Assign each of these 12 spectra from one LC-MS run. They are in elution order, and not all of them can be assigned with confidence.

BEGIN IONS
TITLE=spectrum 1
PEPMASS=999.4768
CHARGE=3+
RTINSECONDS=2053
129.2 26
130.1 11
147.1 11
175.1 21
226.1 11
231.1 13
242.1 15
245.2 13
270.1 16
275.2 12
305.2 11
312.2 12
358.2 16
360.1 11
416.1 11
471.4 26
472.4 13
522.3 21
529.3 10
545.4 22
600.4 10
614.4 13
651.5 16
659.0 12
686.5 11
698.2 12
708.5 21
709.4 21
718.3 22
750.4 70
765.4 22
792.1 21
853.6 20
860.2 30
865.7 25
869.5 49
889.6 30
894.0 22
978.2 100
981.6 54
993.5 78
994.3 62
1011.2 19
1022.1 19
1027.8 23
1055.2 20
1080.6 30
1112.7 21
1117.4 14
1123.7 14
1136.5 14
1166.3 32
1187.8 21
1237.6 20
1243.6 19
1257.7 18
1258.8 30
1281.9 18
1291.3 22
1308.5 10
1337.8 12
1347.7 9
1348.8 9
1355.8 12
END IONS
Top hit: SSLQENLDLKDKQASEENTDVETVM(+15.99)R with an M+1 precursor (confident)
Matched intensity: 36%; From protein: Supervillin (Svil, Q8K4L3); Observed mass: 2995.409 Da (M+1 peak)
Ions assigned:
p-H2O^3+ 993.5
y6 750.4
b8-H2O 869.5
y9 1080.6
y7 865.7
b16^2+ 894.0
b5 545.4
y1 or b2 175.1
y4 522.3
y19^2+ 1112.7
b22^2+ 1237.6
y18^2+ 1055.2
b11 1243.6
b3-H2O 270.1
y5 651.5
b20^2+ 1123.7
b24^2+ 1337.8
a2 147.1
b4 416.1
b12^2+ 686.5
y2-NH3 305.2

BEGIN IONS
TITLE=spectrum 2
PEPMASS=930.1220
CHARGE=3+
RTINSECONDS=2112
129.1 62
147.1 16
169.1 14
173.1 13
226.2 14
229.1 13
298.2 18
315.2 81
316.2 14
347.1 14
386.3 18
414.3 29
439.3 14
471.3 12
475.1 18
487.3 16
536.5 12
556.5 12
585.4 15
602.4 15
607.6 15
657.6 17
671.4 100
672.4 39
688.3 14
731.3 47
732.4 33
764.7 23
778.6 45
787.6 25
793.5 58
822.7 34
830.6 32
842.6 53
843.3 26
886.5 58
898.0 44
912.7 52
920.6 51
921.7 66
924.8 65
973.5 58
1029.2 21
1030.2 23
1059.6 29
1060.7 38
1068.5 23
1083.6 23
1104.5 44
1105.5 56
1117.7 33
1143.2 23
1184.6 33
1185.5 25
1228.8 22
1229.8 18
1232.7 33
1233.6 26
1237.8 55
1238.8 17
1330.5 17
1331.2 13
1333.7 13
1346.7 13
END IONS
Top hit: KWSAEEPKEEVELQMSSQPSTAPAK with an M+1 precursor (likely) or KWSAEEPKEEVELQ(+0.98)MSSQPSTAPAK (unlikely)
The extra dalton could be deamidation or an isotope peak.
From protein: Developmental pluripotency-associated protein 4 (Dppa4, Q8CCG4); Observed mass: 2787.344 Da (M+1 peak)
Ions assigned (top candidate):
y7 671.4
y3 or b2 315.2
y1-H2O 129.1
y9 886.5
y10 973.5
b14^2+ 842.6
b6 731.3
b13^2+ 778.6
y11 1104.5
y7 isotope 672.4
y12 1232.7
y12 isotope 1233.6
y15^2+ 787.6
b9-NH3 1068.5
y19^2+ 1029.2
b2-NH3 or y3-NH3 298.2
y4 386.3
b11^2+ 657.6
y24^2+ 1330.5
y1 147.1
y5 487.3
b5 602.4

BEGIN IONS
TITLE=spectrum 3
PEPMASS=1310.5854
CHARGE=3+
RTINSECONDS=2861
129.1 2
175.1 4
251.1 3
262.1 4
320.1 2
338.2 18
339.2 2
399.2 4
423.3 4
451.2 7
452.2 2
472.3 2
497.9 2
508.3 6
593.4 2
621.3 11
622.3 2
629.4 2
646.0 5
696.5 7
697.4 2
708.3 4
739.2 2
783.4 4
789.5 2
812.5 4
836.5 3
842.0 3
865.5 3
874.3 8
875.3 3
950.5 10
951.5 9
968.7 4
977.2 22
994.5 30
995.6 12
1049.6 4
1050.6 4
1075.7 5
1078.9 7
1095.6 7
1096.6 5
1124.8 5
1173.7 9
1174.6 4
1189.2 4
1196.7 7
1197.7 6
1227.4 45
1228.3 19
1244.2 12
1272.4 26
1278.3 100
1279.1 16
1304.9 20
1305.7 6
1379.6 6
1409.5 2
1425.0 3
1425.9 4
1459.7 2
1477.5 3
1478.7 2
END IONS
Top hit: AEHLGLSGADS(+79.97)DEDPAKSASGGDLNGCVTTPNSPSLHSR (probable)
Error: +4.4 ppm; Matched intensity: 64%; From protein: Protein cordon-bleu (Cobl, Q5NBX1); Observed mass: 3928.734 Da
Ions assigned:
p-H3PO4^3+ 1278.3
y25^2+ 1227.4
y9 994.5
p-H2O^3+ 1304.9
b3 338.2
y9 isotope 995.6
y37^3+ 1244.2
b6 621.3
y6 696.5
y11 1196.7
y10 1095.6
b4 451.2
y11 isotope 1197.7
b5 508.3
b14-H3PO4 1379.6
b23-H3PO4^2+ 1075.7
y10 isotope 1096.6
b7 708.3
b25-H3PO4^2+ 1189.2
y7 783.4
y3 399.2
a4 423.3
y2 262.1
y1 175.1
b9 836.5
b14 1477.5
y16^2+ 842.0
b6 isotope 622.3
b14 isotope 1478.7
y9^2+ 497.9
b3-H2O 320.1
b4 isotope 452.2
y6 isotope 697.4

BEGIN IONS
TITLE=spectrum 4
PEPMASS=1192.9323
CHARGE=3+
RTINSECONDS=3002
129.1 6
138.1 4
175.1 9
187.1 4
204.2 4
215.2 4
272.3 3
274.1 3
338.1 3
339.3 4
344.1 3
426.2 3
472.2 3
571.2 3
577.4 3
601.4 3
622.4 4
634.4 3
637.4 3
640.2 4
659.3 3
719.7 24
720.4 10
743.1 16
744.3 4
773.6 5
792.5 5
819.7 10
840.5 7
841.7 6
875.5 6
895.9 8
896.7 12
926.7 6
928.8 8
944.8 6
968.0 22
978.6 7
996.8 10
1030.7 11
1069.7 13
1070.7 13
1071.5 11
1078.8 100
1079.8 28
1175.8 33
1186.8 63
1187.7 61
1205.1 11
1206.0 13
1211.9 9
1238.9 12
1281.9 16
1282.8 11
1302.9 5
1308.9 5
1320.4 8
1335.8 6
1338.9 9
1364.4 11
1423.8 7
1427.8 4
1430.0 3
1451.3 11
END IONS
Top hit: DVEGSTSPQIGDKVEFSISDKQRPGQQIATCVR with an M+1 precursor (likely)
Observed mass: 3575.775 Da (M+1 peak)
Ions assigned:
p-H2O^3+ 1186.8
y26^3+ 968.0
y13^2+ 743.1
y23^2+ 1281.9
y26^2+ 1451.3
y27^3+ 996.8
y1 175.1
a2 187.1
b2 215.2
b6-H2O 571.2
b3 344.1
y2 274.1

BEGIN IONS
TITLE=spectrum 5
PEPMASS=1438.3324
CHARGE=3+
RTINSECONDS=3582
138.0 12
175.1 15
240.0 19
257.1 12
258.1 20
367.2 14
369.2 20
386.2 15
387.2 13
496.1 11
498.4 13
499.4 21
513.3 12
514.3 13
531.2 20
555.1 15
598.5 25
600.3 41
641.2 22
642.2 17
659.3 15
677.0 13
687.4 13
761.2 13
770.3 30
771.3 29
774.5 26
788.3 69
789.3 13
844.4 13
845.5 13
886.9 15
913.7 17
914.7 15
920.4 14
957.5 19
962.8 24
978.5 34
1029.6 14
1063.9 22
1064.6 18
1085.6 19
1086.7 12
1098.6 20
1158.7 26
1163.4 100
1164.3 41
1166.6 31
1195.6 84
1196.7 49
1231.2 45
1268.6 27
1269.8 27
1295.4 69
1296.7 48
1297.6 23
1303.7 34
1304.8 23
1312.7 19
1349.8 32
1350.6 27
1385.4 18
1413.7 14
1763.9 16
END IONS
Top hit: EGSEQQEPEATVEEAGSQTPGSEKPQGMFAPPQVSSPVQEK with an M+1 precursor (probable)
Matched intensity: 45%; Observed mass: 4311.975 Da (M+1 peak)
Ions assigned:
y22^2+ 1163.4
y11 1195.6
b7 788.3
y11 isotope 1196.7
y5 600.3
y18^2+ 978.5
y26^2+ 1349.8
b7-H2O 770.3
y24-H2O^2+ or b12-NH3 1268.6
y7 774.5
y11^2+ 598.5
b6-H2O 641.2
y10 1098.6
y2-H2O 258.1
b5 531.2
b10 1085.6
y27^2+ 1385.4
b6 659.3
y13 1413.7
y6 687.4
b7 isotope 789.3
b10 isotope 1086.7
b5-H2O 513.3

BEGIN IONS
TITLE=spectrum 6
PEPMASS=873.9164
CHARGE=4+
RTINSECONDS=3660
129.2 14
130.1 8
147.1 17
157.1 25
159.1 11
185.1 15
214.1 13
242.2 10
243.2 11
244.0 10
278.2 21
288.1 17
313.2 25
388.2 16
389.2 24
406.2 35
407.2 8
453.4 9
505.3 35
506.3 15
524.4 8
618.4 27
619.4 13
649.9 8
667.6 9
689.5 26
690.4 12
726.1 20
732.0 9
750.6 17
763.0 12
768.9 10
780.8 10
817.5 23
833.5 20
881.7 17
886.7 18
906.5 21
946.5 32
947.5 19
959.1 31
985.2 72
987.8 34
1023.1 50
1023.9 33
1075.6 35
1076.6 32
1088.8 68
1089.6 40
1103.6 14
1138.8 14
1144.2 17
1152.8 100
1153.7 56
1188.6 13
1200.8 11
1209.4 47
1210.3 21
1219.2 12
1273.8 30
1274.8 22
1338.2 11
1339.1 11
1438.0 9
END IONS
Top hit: ASFFAASDENHRPLSAASN(+0.98)SDQLEEQALVQMK (possible) or ASFFAASDENHRPLSAASNSDQLEEQALVQMK with an M+1 precursor (unlikely) or ASFFAASDENHRPLSAASNSDQ(+0.98)LEEQALVQMK (unlikely) or ASFFAASDEN(+0.98)HRPLSAASNSDQLEEQALVQMK (unlikely)
From protein: Signal-induced proliferation-associated 1-like protein 1 (Sipa1l1, Q8C0T5); Observed mass: 3491.636 Da
Ions assigned (top candidate):
b22^2+ 1152.8
b21^2+ 1088.8
b23^2+ 1209.4
y4 505.3
y3 406.2
y9 1075.6
b19^2+ 987.8
y8 946.5
b27^3+ 959.1
y5 618.4
y6 689.5
y3-NH3 389.2
y7 817.5
y2 278.2
y8 isotope 947.5
y1 147.1
b22-H2O^2+ 1144.2
b3-H2O 288.1
y3-H2O 388.2
y1-H2O 129.2
y10 1188.6
y5 isotope 619.4
y6 isotope 690.4
b2 159.1
b23-H2O^2+ 1200.8
b4 453.4
b12^2+ 667.6
b27^2+ 1438.0
y3 isotope 407.2
b5 524.4
y11-H2O^2+ 649.9

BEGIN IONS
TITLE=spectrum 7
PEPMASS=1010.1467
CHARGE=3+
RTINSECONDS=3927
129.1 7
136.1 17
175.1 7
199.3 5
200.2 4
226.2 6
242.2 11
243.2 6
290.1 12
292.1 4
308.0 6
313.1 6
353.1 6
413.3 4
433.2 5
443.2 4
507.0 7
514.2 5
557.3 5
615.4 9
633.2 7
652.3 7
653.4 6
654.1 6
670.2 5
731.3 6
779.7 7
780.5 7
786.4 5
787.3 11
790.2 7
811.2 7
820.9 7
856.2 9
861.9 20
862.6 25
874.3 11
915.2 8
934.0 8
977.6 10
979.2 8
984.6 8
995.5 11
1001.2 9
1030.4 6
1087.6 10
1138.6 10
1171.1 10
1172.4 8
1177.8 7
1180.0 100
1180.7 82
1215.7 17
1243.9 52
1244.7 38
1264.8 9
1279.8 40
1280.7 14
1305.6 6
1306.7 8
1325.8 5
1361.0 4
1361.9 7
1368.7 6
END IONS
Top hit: GSYYAGAPSGQTELSQ(+0.98)ERQNLFTGYFR (possible) or GSYYAGAPSGQTELSQERQN(+0.98)LFTGYFR (unlikely) or GSYYAGAPSGQTELSQERQ(+0.98)NLFTGYFR (unlikely) or GSYYAGAPSGQTELSQERQNLFTGYFR with an M+1 precursor (unlikely)
Observed mass: 3027.418 Da
Ions assigned (top candidate):
y20^2+ 1180.0
b23^2+ or y22^2+ 1243.9
y23^2+ 1279.8
y21^2+ 1215.7
imm(Y) 136.1
b3-H2O 290.1
y20^3+ 787.3
y16^2+ 995.5
y20-H2O^2+ 1171.1
b7-H2O 652.3
y12^2+ 780.5
y1 175.1
b3 308.0
b7 670.2
a5 514.2
y24^2+ 1361.0

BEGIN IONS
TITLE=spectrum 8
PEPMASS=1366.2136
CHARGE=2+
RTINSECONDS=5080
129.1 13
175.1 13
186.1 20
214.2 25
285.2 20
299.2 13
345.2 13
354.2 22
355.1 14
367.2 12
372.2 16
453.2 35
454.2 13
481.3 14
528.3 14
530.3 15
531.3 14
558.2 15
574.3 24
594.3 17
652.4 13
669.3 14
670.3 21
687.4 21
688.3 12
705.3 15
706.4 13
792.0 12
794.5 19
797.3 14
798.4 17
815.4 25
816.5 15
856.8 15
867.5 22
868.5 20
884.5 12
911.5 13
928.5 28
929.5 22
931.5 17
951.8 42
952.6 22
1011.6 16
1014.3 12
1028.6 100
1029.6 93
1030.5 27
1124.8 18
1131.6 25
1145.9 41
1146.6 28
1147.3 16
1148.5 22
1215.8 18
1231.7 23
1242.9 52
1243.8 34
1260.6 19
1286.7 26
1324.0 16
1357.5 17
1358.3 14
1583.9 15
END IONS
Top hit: no peptide assigned
Observed mass: 2730.413 Da

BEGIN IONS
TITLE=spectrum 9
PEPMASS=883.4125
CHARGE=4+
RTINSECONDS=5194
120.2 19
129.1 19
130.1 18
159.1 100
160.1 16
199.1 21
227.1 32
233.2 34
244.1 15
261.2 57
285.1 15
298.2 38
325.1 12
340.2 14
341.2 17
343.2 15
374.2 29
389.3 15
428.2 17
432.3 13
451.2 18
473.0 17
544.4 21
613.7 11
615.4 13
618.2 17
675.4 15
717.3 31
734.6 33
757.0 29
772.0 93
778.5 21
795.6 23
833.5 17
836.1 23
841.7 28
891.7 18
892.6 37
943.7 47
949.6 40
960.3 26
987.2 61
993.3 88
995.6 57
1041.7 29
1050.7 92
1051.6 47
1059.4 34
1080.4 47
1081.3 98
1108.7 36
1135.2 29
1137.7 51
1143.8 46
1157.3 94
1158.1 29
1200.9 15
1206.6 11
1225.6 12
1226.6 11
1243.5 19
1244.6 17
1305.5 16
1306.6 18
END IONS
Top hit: LGATPEMDEDLAWDSDNDSSSSSVLQ(+0.98)YAGVLKK with an M+1 precursor (possible) or LGATPEMDEDLAWDSDN(+0.98)DSSSSSVLQYAGVLKK with an M+1 precursor (unlikely) or LGATPEMDEDLAWDSDNDSSSSSVLQYAGVLKK with an M+2 precursor (unlikely)
The extra dalton could be deamidation or an isotope peak.
Observed mass: 3529.621 Da (M+1 peak)
Ions assigned (top candidate):
imm(W) 159.1
y20^2+ 1050.7
y19^2+ 993.3
y21^2+ 1143.8
y17^2+ 892.6
b10 1059.4
y14^2+ 734.6
y21-H2O^2+ 1135.2
y5 544.4
y7 778.5
b12 1243.5
y1-H2O 129.1
b12 isotope 1244.6
b4 343.2
y4^2+ 244.1
y6 615.4
b4-H2O 325.1
b12-H2O 1225.6
y11 1206.6
b12-H2O isotope 1226.6

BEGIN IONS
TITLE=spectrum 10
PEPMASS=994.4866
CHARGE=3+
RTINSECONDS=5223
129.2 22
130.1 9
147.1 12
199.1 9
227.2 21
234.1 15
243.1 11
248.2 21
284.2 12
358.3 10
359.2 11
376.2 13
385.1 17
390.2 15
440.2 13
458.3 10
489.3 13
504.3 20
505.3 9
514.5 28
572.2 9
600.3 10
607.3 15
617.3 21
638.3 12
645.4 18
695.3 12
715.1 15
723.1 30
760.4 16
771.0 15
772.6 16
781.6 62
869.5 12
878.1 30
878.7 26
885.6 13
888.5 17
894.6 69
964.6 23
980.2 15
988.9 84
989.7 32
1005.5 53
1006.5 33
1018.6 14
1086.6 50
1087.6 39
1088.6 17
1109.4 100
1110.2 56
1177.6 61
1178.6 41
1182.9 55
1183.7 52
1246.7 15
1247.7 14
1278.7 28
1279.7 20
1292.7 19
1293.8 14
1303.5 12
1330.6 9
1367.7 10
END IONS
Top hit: FSDTRPWDPLN(+0.98)DMIQFEKDGVIQTK (likely) or FSDTRPWDPLNDMIQFEKDGVIQTK with an M+1 precursor (unlikely) or FSDTRPWDPLNDMIQ(+0.98)FEKDGVIQTK (unlikely)
From protein: Oxysterol-binding protein-related protein 8 (Osbpl8, B9EJ86); Observed mass: 2980.438 Da
Ions assigned (top candidate):
b8 1005.5
b8 isotope 1006.5
b12^2+ 723.1
y1-H2O 129.2
y2 248.2
y11 1292.7
y6 645.4
y8 888.5
y7 760.4
b5 607.3
y11 isotope 1293.8
y4 489.3
y3 376.2
b22^2+ 1303.5
y1 147.1
y3-NH3 359.2
b23^2+ 1367.7
y3-H2O 358.3
b11 1330.6

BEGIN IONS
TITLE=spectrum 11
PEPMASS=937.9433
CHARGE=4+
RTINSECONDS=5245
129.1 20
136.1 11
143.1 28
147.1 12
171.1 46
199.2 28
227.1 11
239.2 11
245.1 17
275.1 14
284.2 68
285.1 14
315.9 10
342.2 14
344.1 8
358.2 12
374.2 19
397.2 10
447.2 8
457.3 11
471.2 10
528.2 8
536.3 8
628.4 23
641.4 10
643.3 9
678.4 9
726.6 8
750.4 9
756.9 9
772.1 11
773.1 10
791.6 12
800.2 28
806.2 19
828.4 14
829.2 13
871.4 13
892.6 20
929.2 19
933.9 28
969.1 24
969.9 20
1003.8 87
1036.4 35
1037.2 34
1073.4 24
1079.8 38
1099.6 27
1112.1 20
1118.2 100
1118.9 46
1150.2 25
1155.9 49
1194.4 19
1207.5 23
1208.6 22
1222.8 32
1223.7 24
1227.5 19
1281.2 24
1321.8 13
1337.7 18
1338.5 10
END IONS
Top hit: AVLIDEVCTMNDGPHSALYTMMKDQYANYVVQK with an M+1 precursor (likely) or AVLIDEVCTMN(+0.98)DGPHSALYTMMKDQYANYVVQK (unlikely)
The extra dalton could be deamidation or an isotope peak.
From protein: Pumilio homolog 1 (Pum1, Q80U78); Observed mass: 3747.744 Da (M+1 peak)
Ions assigned (top candidate):
y29^3+ 1118.2
y26^3+ 1003.8
b3 284.2
y30^3+ 1155.9
b2 171.1
y28^3+ 1079.8
y27^3+ 1036.4
y21^2+ 1222.8
a2 143.1
b18^2+ 933.9
y1-H2O 129.1
y10 1227.5
y20^2+ 1194.4
y3 374.2
y2 275.1
y1 147.1
imm(Y) 136.1
b4 397.2
b6 641.4
y11^2+ 678.4
y6 750.4

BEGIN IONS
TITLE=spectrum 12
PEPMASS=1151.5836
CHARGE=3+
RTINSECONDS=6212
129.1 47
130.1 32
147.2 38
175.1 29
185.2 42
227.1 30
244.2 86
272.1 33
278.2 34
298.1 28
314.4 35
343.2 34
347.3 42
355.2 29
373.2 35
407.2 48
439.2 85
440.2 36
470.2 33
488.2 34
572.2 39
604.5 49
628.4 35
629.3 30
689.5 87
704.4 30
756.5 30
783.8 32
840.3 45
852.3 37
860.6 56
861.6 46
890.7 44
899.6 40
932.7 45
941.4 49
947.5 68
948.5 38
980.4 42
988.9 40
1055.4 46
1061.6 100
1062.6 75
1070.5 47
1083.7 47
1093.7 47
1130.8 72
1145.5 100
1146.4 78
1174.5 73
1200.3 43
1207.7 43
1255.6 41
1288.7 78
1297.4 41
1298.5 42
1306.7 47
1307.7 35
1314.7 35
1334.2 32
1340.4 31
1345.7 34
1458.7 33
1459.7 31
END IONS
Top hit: AAETDPGMVHLALGSDLTTLGLNLNSPENLYPK with an M+1 precursor (possible) or AAETDPGMVHLALGSDLTTLGLN(+0.98)LNSPENLYPK (unlikely)
The extra dalton could be deamidation or an isotope peak.
Observed mass: 3451.729 Da (M+1 peak)
Ions assigned (top candidate):
p-H2O^3+ 1145.5
y9 1061.6
y2 or a3 244.2
y11 1288.7
y9 isotope 1062.6
y10 1174.5
y8 947.5
y7 860.6
b19^2+ 941.4
y3 407.2
y1-H2O 129.1
b13 1306.7
b17^2+ 840.3
b18^2+ 890.7
y1 147.2
y8 isotope 948.5
b13 isotope 1307.7
b4 373.2
b5 488.2
b3 272.1
b5-H2O 470.2
y13 1458.7
b16^2+ 783.8
y13 isotope 1459.7
y25^2+ 1340.4
y2-NH3 227.1
b4-H2O 355.2

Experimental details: The sample analysed here came from Mus musculus. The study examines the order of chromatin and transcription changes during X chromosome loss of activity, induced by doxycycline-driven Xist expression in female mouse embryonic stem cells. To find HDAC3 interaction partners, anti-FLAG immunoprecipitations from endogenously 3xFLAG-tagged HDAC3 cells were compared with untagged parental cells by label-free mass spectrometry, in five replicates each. Nuclear extracts, anti-FLAG M2 magnetic bead IP, on-bead trypsin/LysC digestion, C18 StageTip desalting; nano-LC on 50 cm C18 column, 100 min gradient, Orbitrap Fusion with HCD fragmentation and ion trap MS2; label-free quantification. Conditions of this sample: strain: TX1072 female embryonic stem cell line or derived clone; material: embryonic stem cell nuclear extract; extract: anti-FLAG immunoprecipitation, on-bead digest. Peptides were generated by digestion with trypsin. Precursors were fragmented using HCD; instrument: Orbitrap Fusion. Fragments were measured at unit resolution, so match them within 0.5 m/z.